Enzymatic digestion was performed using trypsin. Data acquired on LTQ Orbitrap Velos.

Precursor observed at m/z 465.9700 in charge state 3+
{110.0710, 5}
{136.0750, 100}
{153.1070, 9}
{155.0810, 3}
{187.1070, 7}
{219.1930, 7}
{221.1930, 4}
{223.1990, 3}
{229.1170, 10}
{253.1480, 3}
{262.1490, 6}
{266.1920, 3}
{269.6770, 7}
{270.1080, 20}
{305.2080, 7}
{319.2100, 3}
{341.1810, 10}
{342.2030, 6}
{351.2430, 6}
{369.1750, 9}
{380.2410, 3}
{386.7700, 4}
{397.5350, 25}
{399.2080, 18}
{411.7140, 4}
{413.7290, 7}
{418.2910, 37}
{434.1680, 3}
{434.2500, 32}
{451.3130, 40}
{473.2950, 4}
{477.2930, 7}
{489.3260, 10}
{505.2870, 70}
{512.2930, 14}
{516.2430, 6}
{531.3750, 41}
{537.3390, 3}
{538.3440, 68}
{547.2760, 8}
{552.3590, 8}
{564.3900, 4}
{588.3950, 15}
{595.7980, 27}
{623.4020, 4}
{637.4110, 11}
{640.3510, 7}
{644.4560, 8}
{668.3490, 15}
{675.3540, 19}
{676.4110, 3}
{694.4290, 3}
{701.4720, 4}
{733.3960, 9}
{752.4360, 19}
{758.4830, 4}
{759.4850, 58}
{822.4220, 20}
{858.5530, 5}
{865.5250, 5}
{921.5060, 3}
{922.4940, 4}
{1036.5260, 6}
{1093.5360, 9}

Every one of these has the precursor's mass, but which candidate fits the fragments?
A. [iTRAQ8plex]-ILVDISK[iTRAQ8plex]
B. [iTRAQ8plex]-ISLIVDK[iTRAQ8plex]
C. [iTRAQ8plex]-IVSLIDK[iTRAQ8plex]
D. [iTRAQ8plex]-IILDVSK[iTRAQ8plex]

Final answer: D, [iTRAQ8plex]-IILDVSK[iTRAQ8plex].

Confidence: very strong
Peak labels: [(538.3440, "y2"), (759.4850, "b4"), (531.3750, "b2"), (451.3130, "y1"), (418.2910, "b1"), (752.4360, "y4"), (637.4110, "y3"), (644.4560, "b3"), (305.2080, "intact tag"), (269.6770, "y2^2+"), (865.5250, "y5"), (858.5530, "b5"), (319.2100, "y3^2+")]